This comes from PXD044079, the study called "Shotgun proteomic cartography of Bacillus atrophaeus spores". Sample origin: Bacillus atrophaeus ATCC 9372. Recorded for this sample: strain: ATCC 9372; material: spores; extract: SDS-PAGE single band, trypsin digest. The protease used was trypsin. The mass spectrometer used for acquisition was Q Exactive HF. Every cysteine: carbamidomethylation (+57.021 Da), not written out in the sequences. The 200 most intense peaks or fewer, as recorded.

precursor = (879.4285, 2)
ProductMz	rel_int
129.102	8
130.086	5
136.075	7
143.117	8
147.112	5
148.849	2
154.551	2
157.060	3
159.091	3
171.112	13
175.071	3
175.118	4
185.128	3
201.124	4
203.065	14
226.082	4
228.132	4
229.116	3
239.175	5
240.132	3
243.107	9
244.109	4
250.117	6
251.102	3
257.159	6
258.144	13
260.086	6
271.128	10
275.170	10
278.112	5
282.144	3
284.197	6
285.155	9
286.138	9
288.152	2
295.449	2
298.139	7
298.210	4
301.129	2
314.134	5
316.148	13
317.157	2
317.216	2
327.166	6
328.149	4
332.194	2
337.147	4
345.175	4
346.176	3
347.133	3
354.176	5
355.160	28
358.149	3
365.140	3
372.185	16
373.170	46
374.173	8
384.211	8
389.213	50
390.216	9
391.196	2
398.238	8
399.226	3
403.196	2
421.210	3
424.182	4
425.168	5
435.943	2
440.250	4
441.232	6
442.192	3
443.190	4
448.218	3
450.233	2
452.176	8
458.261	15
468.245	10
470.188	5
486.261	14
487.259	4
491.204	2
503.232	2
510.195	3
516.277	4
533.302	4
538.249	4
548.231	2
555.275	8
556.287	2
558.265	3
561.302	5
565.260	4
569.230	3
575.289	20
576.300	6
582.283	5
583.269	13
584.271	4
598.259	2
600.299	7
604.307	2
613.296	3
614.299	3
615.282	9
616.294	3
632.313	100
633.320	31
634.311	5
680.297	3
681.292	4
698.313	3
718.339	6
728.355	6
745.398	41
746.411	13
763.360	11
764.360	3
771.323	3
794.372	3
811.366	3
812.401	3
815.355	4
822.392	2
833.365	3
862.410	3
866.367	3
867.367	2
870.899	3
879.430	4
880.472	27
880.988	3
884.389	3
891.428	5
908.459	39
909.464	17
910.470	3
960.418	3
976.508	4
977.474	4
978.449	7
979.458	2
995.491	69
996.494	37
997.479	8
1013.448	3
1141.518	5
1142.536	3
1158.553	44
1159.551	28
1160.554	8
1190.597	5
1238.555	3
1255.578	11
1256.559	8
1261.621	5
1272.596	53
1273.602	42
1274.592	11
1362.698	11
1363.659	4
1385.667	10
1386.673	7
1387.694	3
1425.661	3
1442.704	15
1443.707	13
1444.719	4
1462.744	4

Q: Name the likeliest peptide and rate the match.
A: SDLGLNYSYIGWNQK
Match probability: 99%

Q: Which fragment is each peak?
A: 147.112 y1 | 275.170 y2 | 389.213 y3 | 575.289 y4 | 632.313 y5 | 745.398 y6 | 908.459 y7 | 995.491 y8 | 1158.553 y9 | 1272.596 y10 | 1385.667 y11 | 1442.704 y12 | 203.065 b2 | 316.148 b3 | 373.170 b4 | 600.299 b6 | 763.360 b7 | 1013.448 b9 | 129.102 y1-H2O | 130.086 y1-NH3 | 257.159 y2-H2O | 258.144 y2-NH3 | 372.185 y3-NH3 | 558.265 y4-NH3 | 615.282 y5-NH3 | 891.428 y7-NH3 | 977.474 y8-H2O | 1141.518 y9-NH3 | 1255.578 y10-NH3 | 298.139 b3-H2O | 355.160 b4-H2O | 468.245 b5-H2O | 582.283 b6-H2O | 583.269 b6-NH3 | 833.365 b8-NH3 | 175.071 a2 | 288.152 a3 | 345.175 a4 | 879.430 p++ | 143.117 internal LG-CO | 171.112 internal LG | 201.124 internal DL-CO | 228.132 internal LN | 229.116 internal DL | 243.107 internal NQ | 244.109 internal GW | 250.117 internal NY-CO | 251.102 internal YS | 278.112 internal NY | 284.197 internal LGL | 285.155 internal GLN | 286.138 internal DLG | 301.129 internal WN | 358.149 internal GWN | 391.196 internal LNY | 398.238 internal LGLN | 421.210 internal SYIG | 448.218 internal GLNY | 136.075 imm Y | 159.091 imm W | 374.173 b4 isotope | 390.216 y3 isotope | 584.271 b6-NH3 isotope | 633.320 y5 isotope | 764.360 b7 isotope | 909.464 y7 isotope | 910.470 y7 2nd isotope | 996.494 y8 isotope | 1159.551 y9 isotope | 1160.554 y9 2nd isotope | 1273.602 y10 isotope | 1386.673 y11 isotope | 1443.707 y12 isotope | 1444.719 y12 2nd isotope
Probably co-isolated: ALIVTADVNETVSLSAR, charge 2, m/z 879.98; its peaks: 175.118 y1 | 185.128 b2 | 298.210 b3 | 533.302 y5 | 976.508 y9 | 1190.597 y11